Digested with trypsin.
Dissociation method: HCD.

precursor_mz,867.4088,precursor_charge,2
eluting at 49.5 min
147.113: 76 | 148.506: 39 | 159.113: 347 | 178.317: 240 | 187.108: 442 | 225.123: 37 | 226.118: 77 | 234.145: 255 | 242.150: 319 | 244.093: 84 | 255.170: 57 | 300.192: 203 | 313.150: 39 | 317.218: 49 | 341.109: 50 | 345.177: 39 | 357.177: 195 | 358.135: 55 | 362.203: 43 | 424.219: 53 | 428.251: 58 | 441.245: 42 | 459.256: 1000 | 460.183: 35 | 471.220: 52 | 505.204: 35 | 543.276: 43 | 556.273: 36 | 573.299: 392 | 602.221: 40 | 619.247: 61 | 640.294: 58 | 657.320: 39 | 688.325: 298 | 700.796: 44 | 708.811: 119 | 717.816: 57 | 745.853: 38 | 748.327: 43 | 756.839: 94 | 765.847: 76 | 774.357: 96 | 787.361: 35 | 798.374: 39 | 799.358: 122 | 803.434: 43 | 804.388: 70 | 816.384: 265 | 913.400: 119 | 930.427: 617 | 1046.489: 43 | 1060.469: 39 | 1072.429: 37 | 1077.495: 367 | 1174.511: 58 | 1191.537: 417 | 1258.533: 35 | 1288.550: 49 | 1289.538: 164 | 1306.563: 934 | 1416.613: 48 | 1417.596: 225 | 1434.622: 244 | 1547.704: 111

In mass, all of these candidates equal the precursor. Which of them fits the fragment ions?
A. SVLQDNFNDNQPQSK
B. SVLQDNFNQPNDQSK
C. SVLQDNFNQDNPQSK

C. The matched b and y ions number 19 for A, 20 for B and 22 for C.

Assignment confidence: firm
Fragment matches:
y1: 147.113
a2: 159.113
b2: 187.108
internal-PQ: 226.118
y2: 234.145
internal-LQ: 242.150
internal-QD: 244.093
b3: 300.192
internal-PQS: 313.150
y3-NH3: 345.177
internal-LQD: 357.177
internal-QDN: 358.135
y3: 362.203
b4: 428.251
y4-H2O: 441.245
y4: 459.256
internal-LQDN: 471.220
internal-QDNF: 505.204
b5: 543.276
y5-NH3: 556.273
y5: 573.299
b6-NH3: 640.294
b6: 657.320
y6: 688.325
y12-H2O++: 708.811
y12++: 717.816
y13-NH3++: 765.847
y13++: 774.357
b7-NH3: 787.361
y7-H2O: 798.374
y7-NH3: 799.358
b7: 804.388
y7: 816.384
y8-NH3: 913.400
y8: 930.427
b9: 1046.489
y9-NH3: 1060.469
y9: 1077.495
y10-NH3: 1174.511
y10: 1191.537
b11-NH3: 1258.533
y11-H2O: 1288.550
y11-NH3: 1289.538
y11: 1306.563
y12-H2O: 1416.613
y12-NH3: 1417.596
y12: 1434.622
y13: 1547.704